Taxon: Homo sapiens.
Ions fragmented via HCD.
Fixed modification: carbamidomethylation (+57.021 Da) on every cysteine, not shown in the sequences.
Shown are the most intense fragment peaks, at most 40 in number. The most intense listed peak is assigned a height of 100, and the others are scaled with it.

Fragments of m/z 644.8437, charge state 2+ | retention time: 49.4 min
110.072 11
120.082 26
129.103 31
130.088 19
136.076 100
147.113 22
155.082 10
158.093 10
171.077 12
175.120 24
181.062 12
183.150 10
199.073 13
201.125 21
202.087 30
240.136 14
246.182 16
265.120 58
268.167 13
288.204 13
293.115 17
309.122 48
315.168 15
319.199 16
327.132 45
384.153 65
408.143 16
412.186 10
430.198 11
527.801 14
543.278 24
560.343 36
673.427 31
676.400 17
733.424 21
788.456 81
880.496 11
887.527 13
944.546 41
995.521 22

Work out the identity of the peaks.
  147.11 y1
  246.18 y2
  560.34 y5
  673.43 y6
  788.46 y7
  887.53 y8
  944.55 y9
  129.10 y1-H2O
  130.09 y1-NH3
  527.80 y10-H2O++
  199.07 b2-H2O
  327.13 b3-H2O
  384.15 b4-H2O
  315.17 int(LSN)
  430.20 int(DLSN)

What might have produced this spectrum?
1. ESQGVDLSNIVK (prob. 99%)

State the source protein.
Armadillo repeat-containing protein 6 (ARMC6, Q6NXE6), residues 63 to 74.

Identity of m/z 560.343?
m/z: 560.343 | Ion: y5 | Description: the last 5 residues (SNIVK), charge 1+

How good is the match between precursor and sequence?
A theoretical m/z of 644.8408 puts the error at +4.5 ppm.

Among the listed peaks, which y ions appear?
y1, y2, y5, y6, y7, y8 and y9.